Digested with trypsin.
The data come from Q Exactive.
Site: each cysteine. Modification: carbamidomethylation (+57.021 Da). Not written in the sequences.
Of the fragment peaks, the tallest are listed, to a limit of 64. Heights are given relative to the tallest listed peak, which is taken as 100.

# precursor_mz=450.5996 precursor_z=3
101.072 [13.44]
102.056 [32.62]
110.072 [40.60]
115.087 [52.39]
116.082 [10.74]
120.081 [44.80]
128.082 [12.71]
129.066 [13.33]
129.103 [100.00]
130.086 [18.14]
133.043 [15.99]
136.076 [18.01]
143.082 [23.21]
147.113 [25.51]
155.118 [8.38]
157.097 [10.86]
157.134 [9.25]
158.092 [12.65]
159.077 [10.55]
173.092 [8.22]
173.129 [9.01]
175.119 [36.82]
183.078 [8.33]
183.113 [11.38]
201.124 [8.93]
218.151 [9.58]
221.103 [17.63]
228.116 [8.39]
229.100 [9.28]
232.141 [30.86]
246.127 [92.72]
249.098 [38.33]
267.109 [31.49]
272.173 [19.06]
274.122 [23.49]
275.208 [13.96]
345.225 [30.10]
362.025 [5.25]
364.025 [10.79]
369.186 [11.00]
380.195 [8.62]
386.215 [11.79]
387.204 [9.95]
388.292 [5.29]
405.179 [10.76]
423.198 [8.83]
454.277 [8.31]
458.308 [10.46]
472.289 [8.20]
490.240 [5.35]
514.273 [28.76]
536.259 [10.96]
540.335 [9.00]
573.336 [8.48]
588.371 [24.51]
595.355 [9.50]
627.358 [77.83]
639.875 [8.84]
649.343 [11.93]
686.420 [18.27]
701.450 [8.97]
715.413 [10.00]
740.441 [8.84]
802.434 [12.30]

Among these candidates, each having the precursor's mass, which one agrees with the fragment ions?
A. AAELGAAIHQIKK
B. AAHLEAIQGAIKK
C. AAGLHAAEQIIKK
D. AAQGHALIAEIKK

Option D. How many b and y ions does each candidate match? 5 for A, 5 for B, 5 for C and 10 for D.

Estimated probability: 99%
Peak identities:
y1	147.11
y2	275.21
y3	388.29
y5	588.37
y6	701.45
y10++	540.34
y12++	639.88
b2	143.08
b6	536.26
b7	649.34
y1-H2O	129.10
y1-NH3	130.09
y11-H2O++	595.36
a2	115.09
Imm-Q	101.07
Imm-E	102.06
Imm-H	110.07